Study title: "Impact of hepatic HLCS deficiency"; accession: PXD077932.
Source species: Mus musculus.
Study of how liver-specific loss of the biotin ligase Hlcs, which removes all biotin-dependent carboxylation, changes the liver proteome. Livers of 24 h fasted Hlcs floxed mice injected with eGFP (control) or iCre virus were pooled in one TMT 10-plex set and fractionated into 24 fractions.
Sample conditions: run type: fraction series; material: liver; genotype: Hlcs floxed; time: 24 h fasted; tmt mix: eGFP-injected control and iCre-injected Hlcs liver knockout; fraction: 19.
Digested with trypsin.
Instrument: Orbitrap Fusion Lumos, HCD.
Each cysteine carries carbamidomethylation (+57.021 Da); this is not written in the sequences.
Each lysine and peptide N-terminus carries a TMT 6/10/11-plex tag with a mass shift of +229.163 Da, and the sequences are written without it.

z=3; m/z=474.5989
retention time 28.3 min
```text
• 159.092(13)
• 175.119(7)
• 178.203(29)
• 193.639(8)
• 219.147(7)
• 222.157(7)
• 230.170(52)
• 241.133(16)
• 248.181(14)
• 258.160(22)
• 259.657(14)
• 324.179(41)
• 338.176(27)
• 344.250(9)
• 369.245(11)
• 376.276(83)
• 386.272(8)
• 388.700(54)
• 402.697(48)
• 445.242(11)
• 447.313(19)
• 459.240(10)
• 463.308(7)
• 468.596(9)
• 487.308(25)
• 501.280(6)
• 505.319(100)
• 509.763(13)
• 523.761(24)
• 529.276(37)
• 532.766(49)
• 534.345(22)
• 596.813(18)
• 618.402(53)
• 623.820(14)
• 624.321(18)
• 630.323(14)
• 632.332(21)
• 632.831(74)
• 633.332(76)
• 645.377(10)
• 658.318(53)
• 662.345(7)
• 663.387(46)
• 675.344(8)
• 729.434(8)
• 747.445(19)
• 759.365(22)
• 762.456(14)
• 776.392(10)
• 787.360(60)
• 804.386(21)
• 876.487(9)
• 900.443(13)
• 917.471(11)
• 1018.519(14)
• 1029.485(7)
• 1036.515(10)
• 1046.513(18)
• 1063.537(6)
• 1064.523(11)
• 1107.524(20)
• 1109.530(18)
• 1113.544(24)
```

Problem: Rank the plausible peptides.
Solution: {"RCEELEK": 0.99}

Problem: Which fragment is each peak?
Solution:
376.276  y1 +K
505.319  y2 +E
618.402  y3 +L
747.445  y4 +E
876.487  y5 +E
1036.515  y6 +C
386.272  b1 +R
193.639  b1²⁺
675.344  b3 +CE
338.176  b3²⁺
804.386  b4 +E
402.697  b4²⁺
917.471  b5 +L
459.240  b5²⁺
1046.513  b6 +E
523.761  b6²⁺
487.308  y2-H2O
729.434  y4-H2O
529.276  b2-NH3
658.318  b3-NH3
787.360  b4-NH3
900.443  b5-NH3
1029.485  b6-NH3
776.392  a4
1018.519  a6
468.596  precursor-H2O³⁺
230.170  intact tag

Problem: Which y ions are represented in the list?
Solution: y1, y2, y3, y4, y5 and y6.

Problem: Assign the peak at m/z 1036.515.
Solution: The identity of the m/z 1036.515 peak is y6: the last 6 residues (CEELEK), charge 1+.

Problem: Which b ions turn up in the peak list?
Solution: b1, b3, b4, b5 and b6.

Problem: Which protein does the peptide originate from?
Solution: Protein Hook homolog 3 (Hook3, Q8BUK6), residues 271 to 277; it is shared, with other genes numbering 1.